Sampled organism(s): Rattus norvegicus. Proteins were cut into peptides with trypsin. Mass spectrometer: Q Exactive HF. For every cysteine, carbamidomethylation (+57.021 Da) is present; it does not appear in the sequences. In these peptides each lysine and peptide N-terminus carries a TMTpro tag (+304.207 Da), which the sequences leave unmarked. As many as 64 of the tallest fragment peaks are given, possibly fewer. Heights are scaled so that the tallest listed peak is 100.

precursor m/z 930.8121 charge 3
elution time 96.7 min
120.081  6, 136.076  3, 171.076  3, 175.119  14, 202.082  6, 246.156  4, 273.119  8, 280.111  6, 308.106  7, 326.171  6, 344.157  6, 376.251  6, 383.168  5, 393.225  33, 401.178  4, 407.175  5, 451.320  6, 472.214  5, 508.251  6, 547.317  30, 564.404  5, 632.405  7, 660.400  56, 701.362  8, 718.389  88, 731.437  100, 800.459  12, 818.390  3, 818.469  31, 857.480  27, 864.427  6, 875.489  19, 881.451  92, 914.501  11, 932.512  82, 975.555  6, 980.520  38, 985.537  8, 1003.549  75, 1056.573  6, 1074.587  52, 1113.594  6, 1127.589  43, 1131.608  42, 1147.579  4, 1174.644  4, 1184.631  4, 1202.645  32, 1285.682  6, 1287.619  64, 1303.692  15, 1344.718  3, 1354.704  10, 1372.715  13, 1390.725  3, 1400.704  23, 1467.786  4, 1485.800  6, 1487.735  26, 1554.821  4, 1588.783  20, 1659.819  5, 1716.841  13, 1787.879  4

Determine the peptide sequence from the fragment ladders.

With a charge of 3+, the precursor at m/z 930.8121 amounts to 2789.414 Da as a neutral molecule.

y ladder (C-terminus first), start = water + proton (19.018):
y1 175.119: +156.101 = R
y2 246.156: +71.037 = A
y3 393.225: +147.069 = F
y4 508.251: +115.026 = D
y6 718.389: +210.138 = a gap that could be L/I + P
y7 881.451: +163.062 = Y
y8 980.520: +99.069 = V
y9 1127.589: +147.069 = F
y10 1287.619: +160.030 = C(+57.02)
y11 1400.704: +113.085 = L/I
y12 1487.735: +87.031 = S
y13 1588.783: +101.048 = T
y14 1659.819: +71.036 = A
y15 1716.841: +57.022 = G
y16 1787.879: +71.038 = A
Beyond the last y ion, up to the whole peptide (MH+): 1002.54 = a gap of unknown composition

The b-ion series, read from the N-terminus, with a start of 1.007 (one proton):
b1 376.251: +375.244 = A with the terminal +304.21
b3 547.317: +171.066 = a gap that could be G + N
b4 660.400: +113.083 = L/I
b5 731.437: +71.037 = A
b6 818.469: +87.032 = S
b7 875.489: +57.020 = G
b8 932.512: +57.023 = G
b9 1003.549: +71.037 = A
b10 1074.587: +71.038 = A
b11 1131.608: +57.021 = G
b12 1202.645: +71.037 = A
b13 1303.692: +101.047 = T
b14 1390.725: +87.033 = S

Partial sequence: A<gap 171.066>LASGGAAGATSLCFVY<gap 210.138>DFAR. Any L could be I.

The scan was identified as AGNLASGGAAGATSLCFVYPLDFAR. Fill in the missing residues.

171.066: GN, 171.064 by calculation
210.138: PL, 210.137 by calculation
Peptide mass: 2789.413 Da (calculated).

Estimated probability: 0.99
Fragment annotation: 731.44: b5 | 881.45: y7 | 718.39: y6 | 932.51: b8 | 1003.55: b9 | 1287.62: y10 | 660.40: b4 | 1074.59: b10 | 1127.59: y9 | 1131.61: b11 | 980.52: y8 | 393.23: y3 | 1202.65: b12 | 818.47: b6 | 547.32: b3 | 857.48: b7-H2O | 1487.74: y12 | 1400.70: y11 | 1588.78: y13 | 875.49: b7 | 1303.69: b13 | 175.12: y1 | 1372.72: b14-H2O | 1716.84: y15 | 800.46: b6-H2O | 914.50: b8-H2O | 701.36: y6-NH3 | 273.12: int ASGG | 985.54: b9-H2O | 632.41: a4 | 308.11: int CF | 376.25: b1 | 975.56: a9 | 508.25: y4 | 1485.80: b15-H2O | 1056.57: b10-H2O | 864.43: y7-NH3 | 1113.59: b11-H2O | 280.11: int CF-CO | 120.08: imm(F) | 202.08: int SGG | 326.17: int PLD | 1285.68: b13-H2O | 407.18: int CFV | 1659.82: y14 | 1787.88: y16 | 1184.63: b12-H2O | 1174.64: a12 | 246.16: y2 | 136.08: imm(Y) | 1390.73: b14